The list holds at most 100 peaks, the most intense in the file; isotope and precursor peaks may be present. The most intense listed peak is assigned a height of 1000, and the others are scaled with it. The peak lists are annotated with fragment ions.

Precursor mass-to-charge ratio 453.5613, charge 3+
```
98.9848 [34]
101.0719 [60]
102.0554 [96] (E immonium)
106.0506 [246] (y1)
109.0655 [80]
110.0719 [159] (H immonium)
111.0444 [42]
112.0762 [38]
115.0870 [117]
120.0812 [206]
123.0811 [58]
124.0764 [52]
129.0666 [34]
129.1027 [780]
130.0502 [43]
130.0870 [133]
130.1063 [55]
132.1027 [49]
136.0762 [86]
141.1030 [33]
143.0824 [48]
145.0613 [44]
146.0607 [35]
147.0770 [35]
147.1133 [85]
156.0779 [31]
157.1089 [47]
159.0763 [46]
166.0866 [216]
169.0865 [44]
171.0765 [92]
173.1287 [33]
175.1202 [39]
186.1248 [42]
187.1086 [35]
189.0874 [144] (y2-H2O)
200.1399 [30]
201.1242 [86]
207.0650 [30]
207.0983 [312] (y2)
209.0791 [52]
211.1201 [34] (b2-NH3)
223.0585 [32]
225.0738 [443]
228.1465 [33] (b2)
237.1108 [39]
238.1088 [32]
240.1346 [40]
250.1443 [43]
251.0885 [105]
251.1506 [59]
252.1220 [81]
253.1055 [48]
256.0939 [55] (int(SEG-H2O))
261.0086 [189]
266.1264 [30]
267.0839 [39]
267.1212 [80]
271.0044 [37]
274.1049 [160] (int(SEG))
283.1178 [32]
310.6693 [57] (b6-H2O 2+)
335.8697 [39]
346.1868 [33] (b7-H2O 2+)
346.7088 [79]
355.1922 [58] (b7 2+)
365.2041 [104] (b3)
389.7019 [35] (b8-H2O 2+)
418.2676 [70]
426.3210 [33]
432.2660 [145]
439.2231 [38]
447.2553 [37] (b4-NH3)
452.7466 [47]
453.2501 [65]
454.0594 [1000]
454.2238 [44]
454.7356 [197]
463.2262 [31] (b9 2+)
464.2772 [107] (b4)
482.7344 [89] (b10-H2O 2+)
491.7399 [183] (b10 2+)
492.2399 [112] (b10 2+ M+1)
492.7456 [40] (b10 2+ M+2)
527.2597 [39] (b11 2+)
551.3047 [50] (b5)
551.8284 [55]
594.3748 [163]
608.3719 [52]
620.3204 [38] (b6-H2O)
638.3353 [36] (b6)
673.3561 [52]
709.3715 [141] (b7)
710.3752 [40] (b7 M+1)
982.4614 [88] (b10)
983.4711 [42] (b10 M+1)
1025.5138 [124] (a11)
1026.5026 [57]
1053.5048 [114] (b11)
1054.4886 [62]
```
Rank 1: ARHVSSASEGAVTS
P(correct): 99%
Molecular formula: C54H91N19O22 | Calculated monoisotopic mass: 1357.6586 Da | Explained intensity: 30% | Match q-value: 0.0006 | From protein: Dihydroxy-acid dehydratase (ilvD, A0A0K2GGT9) | Taxon: Nitrospira moscoviensis | Precursor neutral mass: 1357.662 Da | Order not fixed by the main ion series: A1-R2, S8-E9

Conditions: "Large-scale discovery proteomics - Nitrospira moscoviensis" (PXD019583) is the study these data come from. The origin of the sample is Nitrospira moscoviensis. The sample: strain: M-1; genome: NZ_CP011801.1; material: cells; medium: NOB mineral salts medium with nitrite; setting: membrane bioreactor, steady state; extract: membrane protein fraction (DDM solubilised). Cleavage enzyme: chymotrypsin. Spectra from Q Exactive.